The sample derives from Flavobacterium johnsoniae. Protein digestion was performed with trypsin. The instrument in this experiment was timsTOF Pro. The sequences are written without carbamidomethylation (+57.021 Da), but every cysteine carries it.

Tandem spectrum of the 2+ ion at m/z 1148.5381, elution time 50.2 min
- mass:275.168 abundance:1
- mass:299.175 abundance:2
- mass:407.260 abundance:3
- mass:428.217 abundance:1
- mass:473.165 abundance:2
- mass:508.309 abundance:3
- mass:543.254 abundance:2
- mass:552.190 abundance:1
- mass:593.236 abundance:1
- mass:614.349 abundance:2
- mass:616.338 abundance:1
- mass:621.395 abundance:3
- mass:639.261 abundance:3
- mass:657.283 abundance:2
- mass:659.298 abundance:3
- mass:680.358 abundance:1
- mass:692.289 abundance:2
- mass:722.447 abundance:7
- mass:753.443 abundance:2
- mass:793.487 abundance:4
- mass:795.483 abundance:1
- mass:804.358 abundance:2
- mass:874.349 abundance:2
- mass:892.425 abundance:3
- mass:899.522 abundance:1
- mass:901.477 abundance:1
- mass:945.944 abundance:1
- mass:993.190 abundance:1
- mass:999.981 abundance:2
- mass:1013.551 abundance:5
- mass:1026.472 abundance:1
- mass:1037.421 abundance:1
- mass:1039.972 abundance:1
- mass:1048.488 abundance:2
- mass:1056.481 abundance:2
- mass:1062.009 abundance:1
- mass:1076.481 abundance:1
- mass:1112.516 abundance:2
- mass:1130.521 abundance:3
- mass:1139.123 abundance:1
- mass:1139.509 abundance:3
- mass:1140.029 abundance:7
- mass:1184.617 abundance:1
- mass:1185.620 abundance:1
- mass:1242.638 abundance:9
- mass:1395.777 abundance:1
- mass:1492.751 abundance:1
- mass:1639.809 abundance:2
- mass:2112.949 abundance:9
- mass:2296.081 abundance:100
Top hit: AINENDFSYGGN[Deamidated]GYATLTLFK
Match confidence: high
Other possibilities: none
Modifications: deamidation on N12
Precursor mass error: -3.4 ppm
Matched intensity: 75%
Bonds covered: 13 of 20
From protein: Metallophosphoesterase (Fjoh_4929, A5FA43)
Species: Flavobacterium johnsoniae
Fragment ions:
b3 299.175
y3 407.260
b4 428.217
internal-NEND 473.165
y4 508.309
y5 621.395
b6-H2O 639.261
b6 657.283
y6 722.447
y7 793.487
b7 804.358
b8-NH3 874.349
y9 1013.551
b9-NH3 1037.421
y19++ 1056.481
p-NH3++ 1140.029
y11 1185.620
y12 1242.638
y14 1492.751
y15 1639.809
p 2296.081